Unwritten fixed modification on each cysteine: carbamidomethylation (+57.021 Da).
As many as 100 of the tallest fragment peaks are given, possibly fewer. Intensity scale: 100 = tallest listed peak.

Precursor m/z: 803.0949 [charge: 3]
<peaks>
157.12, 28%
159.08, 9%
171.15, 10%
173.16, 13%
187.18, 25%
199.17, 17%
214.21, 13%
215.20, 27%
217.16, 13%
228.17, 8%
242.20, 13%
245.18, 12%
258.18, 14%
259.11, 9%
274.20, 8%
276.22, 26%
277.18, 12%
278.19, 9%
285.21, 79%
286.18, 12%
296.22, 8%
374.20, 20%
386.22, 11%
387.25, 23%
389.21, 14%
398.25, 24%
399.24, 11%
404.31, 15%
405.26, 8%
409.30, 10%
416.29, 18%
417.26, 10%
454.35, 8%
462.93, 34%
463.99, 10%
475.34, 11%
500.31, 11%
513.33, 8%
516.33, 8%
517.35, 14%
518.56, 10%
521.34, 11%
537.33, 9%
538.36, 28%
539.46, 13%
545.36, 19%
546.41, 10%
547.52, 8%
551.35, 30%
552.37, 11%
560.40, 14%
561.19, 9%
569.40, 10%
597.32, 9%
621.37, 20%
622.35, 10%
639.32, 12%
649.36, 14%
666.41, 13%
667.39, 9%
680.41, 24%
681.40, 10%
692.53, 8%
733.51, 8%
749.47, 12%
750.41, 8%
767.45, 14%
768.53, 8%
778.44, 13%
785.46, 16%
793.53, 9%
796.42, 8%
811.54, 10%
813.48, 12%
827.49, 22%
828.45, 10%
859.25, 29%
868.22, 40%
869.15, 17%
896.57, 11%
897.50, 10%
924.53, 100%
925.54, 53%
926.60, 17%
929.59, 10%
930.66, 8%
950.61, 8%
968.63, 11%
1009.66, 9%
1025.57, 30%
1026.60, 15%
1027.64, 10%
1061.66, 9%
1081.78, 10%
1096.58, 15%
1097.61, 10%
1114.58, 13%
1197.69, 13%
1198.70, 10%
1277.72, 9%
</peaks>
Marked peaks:
y7+	924.53
b3+	285.21
y7+ 13C	925.54
y15++	868.22
y7++	462.93
y4+	551.35
y8+	1025.57
b2+	157.12
y2+	276.22
b4+	398.25
y5+	680.41
y3-NH3+	387.25
y6+	827.49
b5+	545.36
y8+ 13C	1026.60
y9+	1096.58
y3+	404.31
y2-H2O+	258.18
a5+	517.35
y10+	1197.69
b9+	968.63
y4+ 13C	552.37
y6+ 13C	828.45
y10+ 13C	1198.70
b10+	1081.78
y5+ 13C	681.40
y9+ 13C	1097.61
b9-H2O+	950.61
Sequence: GVQLFKPPTLETATPFEFQEK, 99%
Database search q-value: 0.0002
Protein: Paraflagellar rod component (Tb08.29O9.260, Q580G8)
Location: 69-89
Species: Trypanosoma brucei
Neutral mass: 2406.263 Da
Stretches of unproven order: G1-V2, P7-T9, E20-K21

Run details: The sample analysed here came from Trypanosoma brucei. Experimental condition: strain: procyclic form 29-13; material: mitochondrial extract; extract: streptavidin pulldown of biotinylated proteins; genotype: RESC8-TurboID, RESC14 RNAi. Digestion protease: trypsin. MS instrument: Orbitrap Fusion Lumos | fragmentation: HCD. Low-resolution MS/MS; allow 0.5 m/z on fragment masses.